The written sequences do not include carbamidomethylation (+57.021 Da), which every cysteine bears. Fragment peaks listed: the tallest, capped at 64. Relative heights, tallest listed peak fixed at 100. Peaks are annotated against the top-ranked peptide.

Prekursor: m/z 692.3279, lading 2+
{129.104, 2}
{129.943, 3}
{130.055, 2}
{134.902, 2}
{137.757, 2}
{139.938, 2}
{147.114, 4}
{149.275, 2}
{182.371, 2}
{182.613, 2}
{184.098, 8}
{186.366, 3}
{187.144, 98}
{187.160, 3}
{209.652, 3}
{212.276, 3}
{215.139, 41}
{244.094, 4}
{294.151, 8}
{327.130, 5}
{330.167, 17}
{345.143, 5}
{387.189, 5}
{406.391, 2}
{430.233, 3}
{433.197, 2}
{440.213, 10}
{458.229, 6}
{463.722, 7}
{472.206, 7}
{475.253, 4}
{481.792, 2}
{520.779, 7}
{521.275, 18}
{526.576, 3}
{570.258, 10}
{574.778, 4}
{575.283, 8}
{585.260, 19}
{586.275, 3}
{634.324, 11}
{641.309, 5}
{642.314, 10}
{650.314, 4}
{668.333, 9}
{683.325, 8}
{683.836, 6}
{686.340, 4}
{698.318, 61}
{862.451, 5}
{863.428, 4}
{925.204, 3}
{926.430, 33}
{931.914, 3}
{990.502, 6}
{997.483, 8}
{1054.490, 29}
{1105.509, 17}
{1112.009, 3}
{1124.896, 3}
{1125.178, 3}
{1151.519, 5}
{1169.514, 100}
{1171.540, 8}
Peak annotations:
  147.11 y(1) +K
  294.15 y(2) +M[+15.9949]
  570.26 y(4) +EF
  698.32 y(6) +GA
  926.43 y(7) +K[+100.0160]
  463.72 y(7)++
  997.48 y(8) +A
  1054.49 y(9) +G
  1169.51 y(10) +D
  585.26 y(10)++
  215.14 b(2) +TI
  330.17 b(3) +D
  387.19 b(4) +G
  458.23 b(5) +A
  686.34 b(6) +K[+100.0160]
  129.10 y(1)-H2O
  634.32 y(6)-CH4SO
  1151.52 y(10)-H2O
  440.21 b(5)-H2O
  668.33 b(6)-H2O
  187.14 a(2)
  430.23 a(5)
  683.33 precursor-H2O++
  244.09 int(DGA)
  472.21 int(DGAK[+100.0160])
Candidate: TIDGAK[+100.0160]GAEFM[+15.9949]K (99%)
Precursor error: +1.8 ppm | Backbone bonds with an ion: 8 of 11 | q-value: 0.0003 | From protein: Dihydrolipoyllysine-residue acetyltransferase component of pyruvate dehydrogenase complex, mitochondrial (LAT1, P12695) | Protein positions: 457-468 | Neutral mass: 1382.641 Da | Stretches of unproven order: T1-I2, G7-A8, E9-F10

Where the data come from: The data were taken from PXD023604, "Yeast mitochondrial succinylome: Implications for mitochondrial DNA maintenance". The sample material stems from Saccharomyces cerevisiae. Conditions of this sample: material: mitochondria (mitoplasts); genotype: wild type; extract: anti-succinyllysine enrichment. Enzyme: trypsin. Peptides were fragmented with HCD and the spectra were recorded on LTQ Orbitrap Elite.